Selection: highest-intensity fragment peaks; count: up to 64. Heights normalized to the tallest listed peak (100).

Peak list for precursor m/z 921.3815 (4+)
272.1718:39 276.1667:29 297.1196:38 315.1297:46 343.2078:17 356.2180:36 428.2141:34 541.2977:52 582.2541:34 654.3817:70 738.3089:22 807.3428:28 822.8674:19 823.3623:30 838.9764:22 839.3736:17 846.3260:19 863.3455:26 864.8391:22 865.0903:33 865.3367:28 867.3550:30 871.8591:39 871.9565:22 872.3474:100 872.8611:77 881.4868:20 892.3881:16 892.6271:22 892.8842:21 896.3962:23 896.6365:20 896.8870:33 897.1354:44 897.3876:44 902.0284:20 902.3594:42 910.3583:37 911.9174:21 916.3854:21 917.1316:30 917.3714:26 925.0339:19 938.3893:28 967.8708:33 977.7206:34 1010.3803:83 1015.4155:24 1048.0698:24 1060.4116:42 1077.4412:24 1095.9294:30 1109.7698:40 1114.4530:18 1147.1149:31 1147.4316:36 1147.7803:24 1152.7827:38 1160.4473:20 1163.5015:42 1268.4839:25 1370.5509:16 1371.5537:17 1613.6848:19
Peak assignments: 276.1667 y2 +TR | 738.3089 y6 | 867.3550 y7 +E | 938.3893 y8 +A | 1163.5015 y10 +PQ | 582.2541 y10++ | 910.3583 y16++ | 967.8708 y17++ +N[Deamidated] | 1060.4116 y19++ +GQ | 1095.9294 y20++ +A | 1160.4473 y21++ +E | 1268.4839 y23++ +SE | 902.0284 y25+++ +PA | 1010.3803 y28+++ +SAS[Phospho] | 1048.0698 y29+++ +I | 1109.7698 y31+++ +GQ | 1152.7827 y32+++ +E | 864.8391 y32++++ | 356.2180 b3 +LIE | 541.2977 b5 +GQ | 654.3817 b6 +I | 896.8870 parent-H3PO4++++ | 917.1316 parent-NH3++++ | 297.1196 int(EGQ-H2O) | 315.1297 int(EGQ) | 428.2141 int(IEGQ) | 865.0903 y32++++ isotope | 865.3367 y32++++ 2nd isotope | 897.1354 parent-H3PO4++++ isotope | 897.3876 parent-H3PO4++++ 2nd isotope | 902.3594 y25+++ isotope
Likeliest peptide: LIEGQISAS[Phospho]PASEEAGQN[Deamidated]GHHAS[Phospho]SPQAEEM[Oxidation]GETR [probable]
PTMs: phosphorylation on S9, deamidation on N18, phosphorylation on S23 and oxidation on M30
Chemical formula: C142H226N44O65P2S
Theoretical neutral mass: 3681.4928 Da
Precursor error: +1.1 ppm
Matched intensity: 55%
Bonds covered: 16 of 33
Precursor neutral mass: 3681.497 Da
Residues the ladder does not order: G4-Q5, S7-S9, P10-A11, S12-E13, G16-Q17, G19-S24, P25-Q26, E29-E32, T33-R34

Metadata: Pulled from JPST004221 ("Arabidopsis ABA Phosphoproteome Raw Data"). The sample derives from Arabidopsis thaliana. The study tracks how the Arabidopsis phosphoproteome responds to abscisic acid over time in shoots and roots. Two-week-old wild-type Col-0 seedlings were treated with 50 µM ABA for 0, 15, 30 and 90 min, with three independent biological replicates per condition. Conditions of this sample: strain: Col-0; genotype: wild type; material: root; treatment: abscisic acid (ABA); dose: 50 µM; time: 0 min; extract: phosphopeptide enrichment (HAMMOC). Digestion: trypsin. The instrument was Q Exactive, and the fragmentation method was HCD.